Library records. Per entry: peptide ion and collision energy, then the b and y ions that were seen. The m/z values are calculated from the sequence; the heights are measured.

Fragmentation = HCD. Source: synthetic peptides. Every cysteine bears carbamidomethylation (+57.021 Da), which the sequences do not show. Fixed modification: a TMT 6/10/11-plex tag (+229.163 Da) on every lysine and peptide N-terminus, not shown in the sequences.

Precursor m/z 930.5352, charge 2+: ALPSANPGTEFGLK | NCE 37
  301.207 | 1.00 [b1]
  376.276 | 0.32 [y1]
  414.291 | 0.83 [b2]
  489.360 | 0.09 [y2]
  511.344 | 0.03 [b3]
  539.311 | 0.04 [y8++]
  546.381 | 0.25 [y3]
  598.376 | 0.12 [b4]
  669.413 | 0.13 [b5]
  693.450 | 0.22 [y4]
  723.893 | 0.02 [y12++]
  780.435 | 0.01 [y13++]
  783.456 | 0.25 [b6]
  822.492 | 0.09 [y5]
  880.509 | 0.01 [b7]
  923.540 | 0.06 [y6]
  937.530 | 0.02 [b8]
  980.561 | 0.06 [y7]
  1038.578 | 0.02 [b9]
  1077.614 | 0.43 [y8]
  1167.621 | 0.02 [b10]
  1191.657 | 0.06 [y9]
  1262.694 | 0.03 [y10]
  1314.689 | 0.01 [b11]
  1349.726 | 0.03 [y11]
  1371.711 | 0.01 [b12]
  1446.779 | 0.15 [y12]
  1484.795 | 0.01 [b13]
  1559.863 | 0.02 [y13]

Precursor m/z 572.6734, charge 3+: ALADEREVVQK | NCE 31
  301.207 | 0.02 [b1]
  376.276 | 0.03 [y1]
  414.291 | 0.01 [b2]
  443.253 | 0.02 [b6++]
  485.328 | 0.01 [b3]
  494.311 | 0.05 [y6++]
  504.334 | 0.04 [y2]
  507.775 | 0.01 [b7++]
  558.832 | 1.00 [y7++]
  600.355 | 0.41 [b4]
  603.403 | 0.04 [y3]
  651.864 | 0.01 [y9++]
  670.872 | 0.01 [b10++]
  702.471 | 0.02 [y4]
  708.406 | 0.03 [y10++]
  729.398 | 0.01 [b5]
  831.514 | 0.02 [y5]

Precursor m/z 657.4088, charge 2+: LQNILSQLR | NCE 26
  175.119 | 1.00 [y1]
  288.203 | 0.09 [y2]
  343.254 | 0.94 [b1]
  416.262 | 0.07 [y3]
  471.313 | 0.37 [b2]
  503.294 | 0.21 [y4]
  616.378 | 0.21 [y5]
  698.440 | 0.51 [b4]
  729.462 | 0.19 [y6]
  811.524 | 0.71 [b5]
  843.505 | 0.36 [y7]
  971.563 | 0.92 [y8]
  1026.615 | 0.55 [b7]
  1139.699 | 0.56 [b8]

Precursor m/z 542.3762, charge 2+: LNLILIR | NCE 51
  175.119 | 0.53 [y1]
  288.203 | 0.06 [y2]
  343.254 | 0.24 [b1]
  401.287 | 0.06 [y3]
  457.297 | 1.00 [b2]
  514.371 | 0.04 [y4]
  570.381 | 0.58 [b3]
  627.455 | 0.03 [y5]
  683.465 | 0.14 [b4]
  741.498 | 0.03 [y6]
  796.549 | 0.01 [b5]

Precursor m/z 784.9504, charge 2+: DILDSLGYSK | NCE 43
  345.197 | 1.00 [b1]
  376.276 | 0.18 [y1]
  458.281 | 0.28 [b2]
  463.308 | 0.18 [y2]
  571.365 | 0.10 [b3]
  626.371 | 0.05 [y3]
  683.393 | 0.12 [y4]
  686.392 | 0.29 [b4]
  773.424 | 0.11 [b5]
  796.477 | 0.03 [y5]
  883.509 | 0.08 [y6]
  886.508 | 0.03 [b6]
  943.530 | 0.06 [b7]
  998.536 | 0.03 [y7]
  1106.593 | 0.01 [b8]
  1111.620 | 0.02 [y8]
  1224.704 | 0.01 [y9]

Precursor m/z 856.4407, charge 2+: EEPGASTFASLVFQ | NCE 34
  147.076 | 0.57 [y1]
  294.145 | 1.00 [y2]
  359.213 | 0.06 [b1]
  393.213 | 0.06 [y3]
  488.255 | 0.32 [b2]
  585.308 | 0.03 [b3]
  642.330 | 0.10 [b4]
  713.367 | 0.29 [b5]
  800.399 | 0.20 [b6]
  901.446 | 0.49 [b7]
  1048.515 | 0.16 [b8]
  1119.552 | 0.18 [b9]
  1206.584 | 0.28 [b10]
  1319.668 | 0.24 [b11]
  1418.736 | 0.23 [b12]
  1565.805 | 0.02 [b13]

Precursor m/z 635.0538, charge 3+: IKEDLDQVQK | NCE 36
  252.671 | 0.01 [y2++]
  343.254 | 0.07 [b1]
  350.760 | 0.04 [b2++]
  376.276 | 0.26 [y1]
  415.281 | 0.09 [b3++]
  472.794 | 0.92 [b4++]
  504.334 | 0.43 [y2]
  529.337 | 0.07 [b5++]
  586.850 | 1.00 [b6++]
  602.325 | 0.01 [y8++]
  603.403 | 0.20 [y3]
  650.879 | 0.44 [b7++]
  700.414 | 0.15 [b8++]
  731.461 | 0.31 [y4]
  764.443 | 0.07 [b9++]
  780.953 | 0.08 [y9++]
  846.488 | 0.09 [y5]
  944.582 | 0.07 [b4]
  959.572 | 0.20 [y6]
  1057.666 | 0.02 [b5]
  1074.599 | 0.04 [y7]
  1172.693 | 0.10 [b6]
  1203.642 | 0.02 [y8]
  1300.751 | 0.05 [b7]
  1399.820 | 0.03 [b8]

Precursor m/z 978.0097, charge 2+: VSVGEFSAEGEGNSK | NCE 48
  329.239 | 0.92 [b1]
  376.276 | 0.25 [y1]
  416.271 | 1.00 [b2]
  463.308 | 0.17 [y2]
  515.339 | 0.19 [b3]
  572.361 | 0.28 [b4]
  577.351 | 0.06 [y3]
  634.372 | 0.12 [y4]
  701.403 | 0.32 [b5]
  763.415 | 0.02 [y5]
  848.472 | 0.08 [b6]
  935.504 | 0.06 [b7]
  1006.541 | 0.02 [b8]
  1107.548 | 0.02 [y9]

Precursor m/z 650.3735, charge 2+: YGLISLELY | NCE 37
  182.081 | 0.26 [y1]
  295.165 | 0.14 [y2]
  393.234 | 0.07 [b1]
  450.255 | 0.10 [b2]
  563.339 | 0.69 [b3]
  676.423 | 0.59 [b4]
  763.455 | 1.00 [b5]
  876.539 | 0.42 [b6]
  1005.582 | 0.86 [b7]

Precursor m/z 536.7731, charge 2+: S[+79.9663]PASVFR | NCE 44
  175.119 | 1.00 [y1]
  322.187 | 0.13 [y2]
  338.692 | 0.02 [y6++]
  397.169 | 0.31 [b1]
  421.256 | 0.09 [y3]
  508.288 | 0.16 [y4]
  565.258 | 0.06 [b3]
  579.325 | 0.16 [y5]
  676.378 | 0.63 [y6]